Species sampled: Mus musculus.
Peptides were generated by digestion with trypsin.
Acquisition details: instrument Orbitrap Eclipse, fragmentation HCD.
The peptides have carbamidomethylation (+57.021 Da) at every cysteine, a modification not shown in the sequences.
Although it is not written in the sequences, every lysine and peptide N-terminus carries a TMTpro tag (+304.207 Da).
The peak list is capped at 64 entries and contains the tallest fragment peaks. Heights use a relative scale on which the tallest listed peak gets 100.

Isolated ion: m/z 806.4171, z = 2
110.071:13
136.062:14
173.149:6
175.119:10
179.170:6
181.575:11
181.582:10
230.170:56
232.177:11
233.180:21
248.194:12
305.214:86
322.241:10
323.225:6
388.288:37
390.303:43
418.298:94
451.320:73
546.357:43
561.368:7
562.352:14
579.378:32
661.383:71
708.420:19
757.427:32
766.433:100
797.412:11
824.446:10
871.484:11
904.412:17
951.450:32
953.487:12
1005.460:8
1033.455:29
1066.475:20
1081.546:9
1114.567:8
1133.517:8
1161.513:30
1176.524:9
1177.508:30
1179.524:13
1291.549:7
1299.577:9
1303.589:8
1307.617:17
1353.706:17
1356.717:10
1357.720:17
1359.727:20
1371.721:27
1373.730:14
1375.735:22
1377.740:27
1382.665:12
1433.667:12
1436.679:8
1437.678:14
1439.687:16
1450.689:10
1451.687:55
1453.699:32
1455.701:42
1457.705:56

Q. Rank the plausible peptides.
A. LQDY[Phospho]EQK
Estimated probability: 0.99

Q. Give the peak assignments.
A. y1+ 451.32; y2+ 579.38; y3+ 708.42; y4+ 951.45; y5+ 1066.48; b1+ 418.30; b2+ 546.36; b3+ 661.38; b4+ 904.41; b5+ 1033.46; b6+ 1161.51; y2-H2O+ 561.37; y2-NH3+ 562.35; y6-H2O+ 1176.52; y6-NH3+ 1177.51; a1+ 390.30; a5+ 1005.46; a6+ 1133.52; precursor-H3PO4++ 757.43; precursor-H2O++ 797.41; tag ion 305.21